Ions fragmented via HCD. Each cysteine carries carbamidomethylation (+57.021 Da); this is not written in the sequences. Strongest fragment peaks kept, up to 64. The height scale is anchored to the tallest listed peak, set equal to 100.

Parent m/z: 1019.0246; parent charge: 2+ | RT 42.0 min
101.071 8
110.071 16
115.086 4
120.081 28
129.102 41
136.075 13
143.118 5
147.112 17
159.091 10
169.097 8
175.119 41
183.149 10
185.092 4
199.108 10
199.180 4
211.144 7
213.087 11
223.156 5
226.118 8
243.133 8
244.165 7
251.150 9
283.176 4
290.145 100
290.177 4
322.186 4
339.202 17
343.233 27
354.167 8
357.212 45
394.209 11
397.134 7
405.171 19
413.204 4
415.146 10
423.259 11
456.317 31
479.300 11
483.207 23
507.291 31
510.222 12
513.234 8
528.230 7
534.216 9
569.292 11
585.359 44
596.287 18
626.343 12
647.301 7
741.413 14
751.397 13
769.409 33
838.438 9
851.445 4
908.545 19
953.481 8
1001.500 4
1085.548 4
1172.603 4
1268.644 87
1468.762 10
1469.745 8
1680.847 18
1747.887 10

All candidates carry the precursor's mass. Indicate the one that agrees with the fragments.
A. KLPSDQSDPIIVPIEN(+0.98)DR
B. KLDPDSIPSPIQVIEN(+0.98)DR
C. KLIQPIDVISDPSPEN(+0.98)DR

KLDPDSIPSPIQVIEN(+0.98)DR, option B. Matched fragment ions of the b and y series: 6 for A, 13 for B and 5 for C.

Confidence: 0.99
Ions assigned:
290.15 → y2
1268.64 → y11
357.21 → b3
175.12 → y1
769.41 → b7
405.17 → y3
1680.85 → y15
339.20 → b3-H2O
741.41 → a7
751.40 → b7-H2O
213.09 → internal DP
569.29 → b5
183.15 → internal IP-CO
1747.89 → b16
1468.76 → y13
415.15 → internal DPDS
534.22 → y4
243.13 → internal IE
953.48 → b9
101.07 → imm(Q)
211.14 → internal IP
647.30 → y5
413.20 → internal PDSI
185.09 → internal PS